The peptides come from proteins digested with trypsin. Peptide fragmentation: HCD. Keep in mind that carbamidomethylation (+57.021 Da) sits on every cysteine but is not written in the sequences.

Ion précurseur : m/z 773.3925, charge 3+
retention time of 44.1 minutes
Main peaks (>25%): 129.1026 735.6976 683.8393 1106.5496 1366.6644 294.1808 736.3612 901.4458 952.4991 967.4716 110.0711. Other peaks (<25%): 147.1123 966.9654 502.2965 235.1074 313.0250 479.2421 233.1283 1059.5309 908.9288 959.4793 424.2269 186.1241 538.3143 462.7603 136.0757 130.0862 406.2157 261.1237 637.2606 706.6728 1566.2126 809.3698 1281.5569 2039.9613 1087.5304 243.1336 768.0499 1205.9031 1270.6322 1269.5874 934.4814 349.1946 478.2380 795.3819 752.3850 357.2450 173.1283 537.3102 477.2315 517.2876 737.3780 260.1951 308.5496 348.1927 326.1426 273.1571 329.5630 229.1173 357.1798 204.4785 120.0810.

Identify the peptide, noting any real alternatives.
ISGKMALNHPYFNDLDNQIK (very strong)

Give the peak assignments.
y1 (147.1123), y2 (260.1951), y4 (502.2965), y8 (959.4793), y9 (1106.5496), y10 (1269.5874), y11 (1366.6644), y11^2 (683.8393), y15^2 (901.4458), y16^2 (966.9654), y18^2 (1059.5309), y19^3 (735.6976), b5 (517.2876), b9 (952.4991), b13^2 (737.3780), b16^2 (908.9288), y1-H2O (129.1026), y1-NH3 (130.0862), b9-H2O (934.4814), a2 (173.1283), internal SGK (273.1571), internal PYFND (637.2606), immonium H (110.0711), immonium F (120.0810), immonium Y (136.0757), y16^2 isotope (967.4716)